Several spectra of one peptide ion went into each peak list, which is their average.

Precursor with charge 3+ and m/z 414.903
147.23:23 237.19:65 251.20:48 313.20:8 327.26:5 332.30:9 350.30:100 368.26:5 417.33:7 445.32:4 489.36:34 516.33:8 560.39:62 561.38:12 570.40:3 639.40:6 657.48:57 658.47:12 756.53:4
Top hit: VHLHVPAGSTPK (99%)
Modified residues: none
Molecular formula: C56H91N17O15
Calculated monoisotopic mass: 1241.6881 Da
Taxon: Zea mays
Residues whose order the peaks leave open: V1-H2, G8-P11
Peaks accounted for: 147.23 [y(1)], 489.36 [y(5)], 560.39 [y(6)], 657.48 [y(7)], 756.53 [y(8)], 237.19 [b(2)], 350.30 [b(3)], 327.26 [y(3)-H2O], 639.40 [y(7)-H2O], 332.30 [b(3)-H2O], 561.38 [y(6) isotope], 658.47 [y(7) isotope]

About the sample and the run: Sample source (organism): Zea mays. How were the ions fragmented? By HCD. MS2 resolution: low (0.5 m/z tolerance).